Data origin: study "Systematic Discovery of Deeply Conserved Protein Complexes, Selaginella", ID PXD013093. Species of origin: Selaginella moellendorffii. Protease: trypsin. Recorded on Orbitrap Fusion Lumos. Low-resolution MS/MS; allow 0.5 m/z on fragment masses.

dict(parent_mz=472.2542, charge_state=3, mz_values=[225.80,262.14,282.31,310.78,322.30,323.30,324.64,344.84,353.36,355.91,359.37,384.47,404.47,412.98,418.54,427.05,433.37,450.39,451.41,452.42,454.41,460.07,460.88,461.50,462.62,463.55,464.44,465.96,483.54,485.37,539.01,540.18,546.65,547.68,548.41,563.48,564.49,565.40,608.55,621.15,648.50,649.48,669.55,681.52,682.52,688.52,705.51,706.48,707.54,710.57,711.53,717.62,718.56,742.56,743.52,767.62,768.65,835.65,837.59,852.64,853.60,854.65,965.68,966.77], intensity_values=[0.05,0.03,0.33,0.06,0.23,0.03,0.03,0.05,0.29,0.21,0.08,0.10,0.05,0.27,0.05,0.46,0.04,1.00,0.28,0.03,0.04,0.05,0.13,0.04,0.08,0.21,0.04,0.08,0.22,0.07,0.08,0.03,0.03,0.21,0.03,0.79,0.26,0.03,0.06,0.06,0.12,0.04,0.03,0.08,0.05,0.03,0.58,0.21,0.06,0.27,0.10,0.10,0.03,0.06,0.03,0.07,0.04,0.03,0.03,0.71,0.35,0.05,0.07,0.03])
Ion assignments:
- y3^2, 225.80
- y4^2, 282.31
- y2, 322.30
- b6^2 or b3-18, 353.36
- y5^2, 355.91
- y6^2, 384.47
- b7^2, 427.05
- y3-17, 433.37
- y3, 450.39
- y3 iso1, 451.41
- y7^2, 465.96
- b8^2, 483.54
- b4, 485.37
- b9^2, 547.68
- y4, 563.48
- y4 iso1, 564.49
- b10^2, 621.15
- b5, 648.50
- b5 iso1, 649.48
- b6, 705.51
- b6 iso1, 706.48
- y5, 710.57
- y5 iso1, 711.53
- y6, 767.62
- b7, 852.64
- b7 iso1, 853.60
- b8, 965.68
- b8 iso1, 966.77
Proposed peptide: KLENYGFIQFR (prob. 99%)
Modified residues: none | Theoretical neutral mass: 1413.7405 Da | Precursor error: +0.2 ppm | Intensity explained: 77% | Cleavages seen: 7 of 10 | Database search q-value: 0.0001 | Neutral mass: 1413.741 Da | Order not shown by the fragments: K1-N4